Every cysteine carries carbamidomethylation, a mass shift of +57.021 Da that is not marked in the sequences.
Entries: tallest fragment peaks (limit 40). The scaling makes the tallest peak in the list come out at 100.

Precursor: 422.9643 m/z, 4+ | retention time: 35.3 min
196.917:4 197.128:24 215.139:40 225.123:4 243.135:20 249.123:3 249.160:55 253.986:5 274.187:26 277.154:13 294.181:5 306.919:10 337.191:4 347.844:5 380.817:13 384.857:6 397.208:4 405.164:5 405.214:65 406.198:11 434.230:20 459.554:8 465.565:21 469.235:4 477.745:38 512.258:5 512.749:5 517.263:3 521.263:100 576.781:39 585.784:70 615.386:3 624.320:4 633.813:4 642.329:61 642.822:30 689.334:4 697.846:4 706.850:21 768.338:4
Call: YLELESSGHRNEVR, probability 99%
Modified residues: none
Elemental formula: C71H113N23O25
Calculated mass: 1687.8278 Da
Error: +0.2 ppm
Explained intensity: 72%
Organism: Homo sapiens
Neutral mass: 1687.828 Da
Assignments:
215.139  LE-CO internal
225.123  LE-H2O internal
243.135  LE internal
249.160  a2
274.187  y2
277.154  b2
337.191  y5^2
347.844  y9^3
397.208  y6-NH3^2
406.198  b3
434.230  y7^2
469.235  y8-NH3^2
477.745  y8^2
512.258  y9-H2O^2
512.749  y9-NH3^2
521.263  y9^2
576.781  y10-H2O^2
585.784  y10^2
633.813  y11-NH3^2
642.329  y11^2
697.846  y12-H2O^2
706.850  y12^2

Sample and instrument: Material from Homo sapiens was analysed. Proteins were proteolysed with trypsin. Ion dissociation was performed by HCD.